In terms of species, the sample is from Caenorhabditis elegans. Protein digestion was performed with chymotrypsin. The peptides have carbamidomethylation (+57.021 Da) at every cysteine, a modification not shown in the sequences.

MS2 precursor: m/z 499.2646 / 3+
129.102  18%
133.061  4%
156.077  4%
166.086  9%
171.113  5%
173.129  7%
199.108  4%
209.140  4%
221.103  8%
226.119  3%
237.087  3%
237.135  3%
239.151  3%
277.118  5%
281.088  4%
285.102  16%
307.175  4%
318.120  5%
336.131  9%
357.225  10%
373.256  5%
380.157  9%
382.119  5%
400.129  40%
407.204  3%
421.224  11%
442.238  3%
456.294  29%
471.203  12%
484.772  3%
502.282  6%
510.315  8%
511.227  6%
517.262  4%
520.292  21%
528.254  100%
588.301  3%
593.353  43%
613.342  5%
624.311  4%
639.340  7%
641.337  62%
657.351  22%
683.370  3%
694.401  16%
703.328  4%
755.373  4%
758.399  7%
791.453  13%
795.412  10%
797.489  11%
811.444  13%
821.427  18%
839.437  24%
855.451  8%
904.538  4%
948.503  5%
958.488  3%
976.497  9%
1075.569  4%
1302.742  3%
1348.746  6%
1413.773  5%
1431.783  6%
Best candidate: NARADLPTHVVRM(+15.99) (prob. 99%)
PTMs: oxidation on M13; Theoretical neutral mass: 1494.7725 Da; Precursor error: -0.4 ppm; Backbone bonds with an ion: 6 of 12; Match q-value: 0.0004; Cleavage: one end was not made by the enzyme
Peaks accounted for: 421.224 y3; 520.292 y4; 657.351 y5; 758.399 y6; 855.451 y7; 484.772 y8^2; 528.254 b5; 641.337 b6; 839.437 b8; 976.497 b9; 1075.569 b10; 357.225 y3-CH4SO; 456.294 y4-CH4SO; 502.282 y4-H2O; 593.353 y5-CH4SO; 694.401 y6-CH4SO; 791.453 y7-CH4SO; 904.538 y8-CH4SO; 511.227 b5-NH3; 624.311 b6-NH3; 821.427 b8-H2O; 958.488 b9-H2O; 613.342 a6; 811.444 a8; 948.503 a9; 171.113 internal PT-CO; 199.108 internal PT; 209.140 internal HV-CO; 237.135 internal HV